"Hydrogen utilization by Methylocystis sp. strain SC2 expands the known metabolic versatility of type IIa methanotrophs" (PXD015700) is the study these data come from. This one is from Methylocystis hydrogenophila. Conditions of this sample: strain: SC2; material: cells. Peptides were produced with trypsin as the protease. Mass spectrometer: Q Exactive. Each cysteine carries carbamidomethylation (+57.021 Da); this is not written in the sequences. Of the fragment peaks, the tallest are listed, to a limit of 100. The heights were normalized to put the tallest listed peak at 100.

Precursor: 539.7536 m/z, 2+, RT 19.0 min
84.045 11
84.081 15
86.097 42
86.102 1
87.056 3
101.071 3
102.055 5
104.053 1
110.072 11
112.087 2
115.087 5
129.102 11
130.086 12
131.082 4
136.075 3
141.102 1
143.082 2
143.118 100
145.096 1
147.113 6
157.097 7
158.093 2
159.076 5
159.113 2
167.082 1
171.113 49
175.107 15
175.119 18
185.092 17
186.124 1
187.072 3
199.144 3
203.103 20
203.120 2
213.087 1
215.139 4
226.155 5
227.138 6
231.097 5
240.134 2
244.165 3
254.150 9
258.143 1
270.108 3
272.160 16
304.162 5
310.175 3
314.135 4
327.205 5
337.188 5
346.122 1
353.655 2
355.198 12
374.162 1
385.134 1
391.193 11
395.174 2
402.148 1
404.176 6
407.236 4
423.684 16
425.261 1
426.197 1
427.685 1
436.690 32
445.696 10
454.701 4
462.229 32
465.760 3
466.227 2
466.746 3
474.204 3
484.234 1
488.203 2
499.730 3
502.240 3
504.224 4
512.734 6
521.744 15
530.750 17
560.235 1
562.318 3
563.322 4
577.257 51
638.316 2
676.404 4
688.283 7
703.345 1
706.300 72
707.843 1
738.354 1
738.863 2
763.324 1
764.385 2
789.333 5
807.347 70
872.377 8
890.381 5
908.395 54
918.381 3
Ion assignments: y1 +R at 175.119; y2 +E at 304.162; y3 +S at 391.193; y4 +A at 462.229; y5 +D at 577.257; y6 +E at 706.300; y6++ at 353.655; y7 +T at 807.347; y7++ at 404.176; y8 +T at 908.395; y8++ at 454.701; b2 +GL at 171.113; b3 +T at 272.160; y1-NH3 at 158.093; y5-NH3 at 560.235; y6-H2O at 688.283; y7-H2O at 789.333; y7-H2O++ at 395.174; y8-H2O at 890.381; y8-H2O++ at 445.696; y9-H2O++ at 502.240; b3-H2O at 254.150; b4-H2O at 355.198; a2 at 143.118; a3 at 244.165; precursor-H2O++ at 530.750; AS-CO internal at 131.082; AS internal at 159.076; TT-CO internal at 175.107; TT-H2O internal at 185.092; DA internal at 187.072; TT internal at 203.103; TE-H2O internal at 213.087; LT internal at 215.139; TE internal at 231.097; TED internal at 346.122; imm. E-H2O at 84.045; imm. L/I at 86.097; imm. E at 102.055; imm. R-NH3 at 112.087
Proposed sequence: GLTTEDASER
Confidence: 0.99
PTMs: none; Explained intensity: 73%; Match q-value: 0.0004; From protein: Cation-transporting P-type ATPase (F7D13_11500, A0ABX6ELF7); Location: 138-147; Neutral mass: 1077.493 Da; Stretches of unproven order: G1-L2